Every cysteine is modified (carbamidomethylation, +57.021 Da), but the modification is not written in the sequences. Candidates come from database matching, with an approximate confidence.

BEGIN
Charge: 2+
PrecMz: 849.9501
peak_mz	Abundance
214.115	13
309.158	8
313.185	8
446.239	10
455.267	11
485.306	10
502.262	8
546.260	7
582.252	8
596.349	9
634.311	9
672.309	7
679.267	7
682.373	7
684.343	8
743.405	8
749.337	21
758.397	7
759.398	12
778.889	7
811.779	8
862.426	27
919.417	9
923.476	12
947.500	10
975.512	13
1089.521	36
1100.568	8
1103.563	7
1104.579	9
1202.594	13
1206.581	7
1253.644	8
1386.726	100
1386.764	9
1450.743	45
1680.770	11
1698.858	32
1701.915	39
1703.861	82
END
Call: VNVPSVQILN[Deamidated]LSSDGR
Reliability: 85%
Other contenders: anything else (prob. 15%)
Formula: C72H123N21O26
Calculated mass: 1697.8948 Da
Precursor mass error: -5.4 ppm
Matched intensity: 39%
Taxon: Mus musculus
Residues whose order the peaks leave open: V1-N2, P4-V6, L11-R16
Ion assignments:
* 214.115 = b2
* 313.185 = b3
* 596.349 = b6
* 634.311 = y6
* 743.405 = y14++
* 749.337 = y7
* 862.426 = y8
* 975.512 = y9
* 1103.563 = y10
* 1386.726 = y13
* 1450.743 = b14-NH3

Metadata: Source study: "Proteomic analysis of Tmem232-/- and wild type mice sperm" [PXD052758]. Sampled organism(s): Mus musculus. Conditions of this sample: material: sperm from caudal epididymis; time: 8 weeks old; multiplexed genotypes: Tmem232 knockout and wild type. The digesting enzyme was trypsin. The peptides were measured on timsTOF Pro. Peaks come from MaxQuant's processed lists, in which most multiply charged fragments are given as 1+.